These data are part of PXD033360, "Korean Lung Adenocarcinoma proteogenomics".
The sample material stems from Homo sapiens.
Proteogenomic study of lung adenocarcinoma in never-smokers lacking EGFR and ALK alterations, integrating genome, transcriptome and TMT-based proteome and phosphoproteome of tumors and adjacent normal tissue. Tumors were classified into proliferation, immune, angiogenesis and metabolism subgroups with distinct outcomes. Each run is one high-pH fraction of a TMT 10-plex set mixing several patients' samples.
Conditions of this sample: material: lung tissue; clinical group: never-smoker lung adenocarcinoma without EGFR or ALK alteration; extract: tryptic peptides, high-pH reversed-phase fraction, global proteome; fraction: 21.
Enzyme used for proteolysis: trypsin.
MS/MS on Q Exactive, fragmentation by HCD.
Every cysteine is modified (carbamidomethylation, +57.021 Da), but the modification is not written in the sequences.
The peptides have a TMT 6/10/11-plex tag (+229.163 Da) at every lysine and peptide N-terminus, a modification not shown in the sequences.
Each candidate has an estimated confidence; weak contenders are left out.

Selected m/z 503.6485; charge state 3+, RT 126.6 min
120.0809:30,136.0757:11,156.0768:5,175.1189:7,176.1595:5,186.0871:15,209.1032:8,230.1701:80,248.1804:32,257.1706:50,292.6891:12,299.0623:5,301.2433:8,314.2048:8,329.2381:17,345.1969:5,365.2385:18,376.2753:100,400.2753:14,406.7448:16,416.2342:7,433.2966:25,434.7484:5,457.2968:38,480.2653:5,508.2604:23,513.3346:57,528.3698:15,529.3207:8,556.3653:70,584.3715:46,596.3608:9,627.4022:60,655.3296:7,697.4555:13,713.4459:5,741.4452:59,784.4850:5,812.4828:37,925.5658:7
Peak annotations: 376.28 is y1 | 513.33 is y2 | 257.17 is y2^2+ | 584.37 is y3 | 292.69 is y3^2+ | 697.46 is y4 | 329.24 is b1 | 400.28 is b2 | 457.30 is b3 | 556.37 is b4 | 627.40 is b5 | 741.45 is b6 | 812.48 is b7 | 925.57 is b8 | 301.24 is a1 | 528.37 is a4 | 713.45 is a6 | 784.49 is a7 | 186.09 is int. AN | 209.10 is int. AH | 230.17 is intact tag
Match: VAGVANALAHK (confident)
Mods: only the fixed ones
Monoisotopic mass: 1507.9240 Da
Precursor error: -0.2 ppm
Matched intensity: 76%
Measured neutral mass: 1507.924 Da
Termini: one end was not made by the enzyme
Order not shown by the fragments: none